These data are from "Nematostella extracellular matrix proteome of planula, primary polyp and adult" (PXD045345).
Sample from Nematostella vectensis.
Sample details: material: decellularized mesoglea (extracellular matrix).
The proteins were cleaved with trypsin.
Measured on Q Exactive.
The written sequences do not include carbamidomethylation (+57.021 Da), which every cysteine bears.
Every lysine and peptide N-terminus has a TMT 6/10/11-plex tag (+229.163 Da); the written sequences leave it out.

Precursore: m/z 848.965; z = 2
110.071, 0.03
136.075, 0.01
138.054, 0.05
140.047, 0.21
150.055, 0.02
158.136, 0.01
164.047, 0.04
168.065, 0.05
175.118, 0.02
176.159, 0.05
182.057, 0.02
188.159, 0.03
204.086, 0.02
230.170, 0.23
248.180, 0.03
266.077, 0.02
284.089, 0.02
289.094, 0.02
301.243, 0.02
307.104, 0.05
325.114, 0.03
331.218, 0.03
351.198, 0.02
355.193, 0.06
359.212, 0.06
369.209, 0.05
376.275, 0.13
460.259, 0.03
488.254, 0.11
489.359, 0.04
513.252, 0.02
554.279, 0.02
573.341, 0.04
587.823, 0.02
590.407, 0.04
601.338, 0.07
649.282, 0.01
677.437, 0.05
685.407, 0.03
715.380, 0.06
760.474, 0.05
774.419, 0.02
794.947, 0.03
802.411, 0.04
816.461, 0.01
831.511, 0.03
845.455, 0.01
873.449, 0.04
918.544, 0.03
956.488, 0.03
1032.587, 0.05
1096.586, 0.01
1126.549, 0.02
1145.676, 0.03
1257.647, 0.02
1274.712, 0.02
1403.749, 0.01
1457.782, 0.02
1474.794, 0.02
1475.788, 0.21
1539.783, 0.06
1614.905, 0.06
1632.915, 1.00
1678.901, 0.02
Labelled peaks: 230.170: cleaved tag, 376.275: y(1), 488.254: b(2), 601.338: b(3), 359.212: b(1), 715.380: b(4), 1032.587: y(8)-CH4SO, 760.474: y(5)-CH4SO, 677.437: y(4), 873.449: b(6), 590.407: y(3), 489.359: y(2), 802.411: b(5), 573.341: a(3), 918.544: y(7)-CH4SO, 460.259: a(2), 1145.676: y(9)-CH4SO, 331.218: a(1), 831.511: y(6)-CH4SO, 956.488: b(7)-CH4SO, 1257.647: b(10)-CH4SO, 774.419: a(5), 1274.712: y(10)-CH4SO, 1096.586: y(8), 845.455: a(6)
Interpretation: EEINSAM[Oxidation]STIK (0.99)
Intensity explained: 34% | Bond coverage: 10 of 10 | Source protein: Reticulon-like protein (NEMVEDRAFT_v1g245712, A7SJN6) | Residues: 159-169 | Stretches of unproven order: none